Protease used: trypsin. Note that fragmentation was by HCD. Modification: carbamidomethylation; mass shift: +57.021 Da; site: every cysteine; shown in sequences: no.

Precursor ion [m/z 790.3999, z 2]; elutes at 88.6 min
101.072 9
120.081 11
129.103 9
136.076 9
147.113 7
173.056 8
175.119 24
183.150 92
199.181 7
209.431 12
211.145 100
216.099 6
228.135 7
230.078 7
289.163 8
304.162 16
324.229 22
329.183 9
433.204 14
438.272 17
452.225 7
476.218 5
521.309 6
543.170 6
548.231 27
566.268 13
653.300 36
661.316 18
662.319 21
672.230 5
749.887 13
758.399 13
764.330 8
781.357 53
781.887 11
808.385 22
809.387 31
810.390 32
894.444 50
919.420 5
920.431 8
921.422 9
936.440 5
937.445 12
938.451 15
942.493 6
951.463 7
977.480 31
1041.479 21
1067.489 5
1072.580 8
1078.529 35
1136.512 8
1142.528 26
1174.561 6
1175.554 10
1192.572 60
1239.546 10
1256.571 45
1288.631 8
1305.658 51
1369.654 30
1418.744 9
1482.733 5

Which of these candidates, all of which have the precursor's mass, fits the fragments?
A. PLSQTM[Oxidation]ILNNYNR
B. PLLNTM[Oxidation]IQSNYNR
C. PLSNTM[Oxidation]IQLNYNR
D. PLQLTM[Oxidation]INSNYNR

B. b and y ion matches: 7 for A, 15 for B, 7 for C and 8 for D.

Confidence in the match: 0.99
Annotation: imm(Q) at 101.072 | imm(Y) at 136.076 | y1 at 175.119 | a2 at 183.150 | b2 at 211.145 | int(NT) at 216.099 | int(LN) at 228.135 | y2 at 289.163 | b3 at 324.229 | int(LNT) at 329.183 | b4 at 438.272 | y3 at 452.225 | int(LNTM[Oxidation]) at 476.218 | b5-18 at 521.309 | y4 at 566.268 | y5 at 653.300 | prec-64(2+) at 758.399 | y6-17 at 764.330 | y6 at 781.357 | prec-17(2+) at 781.887 | y7 at 894.444 | y8-64 at 977.480 | y8 at 1041.479 | y9-64 at 1078.529 | y9 at 1142.528 | y10-64 at 1192.572 | y10-17 at 1239.546 | y10 at 1256.571 | y11-64 at 1305.658 | y11 at 1369.654 | y12-64 at 1418.744 | y12 at 1482.733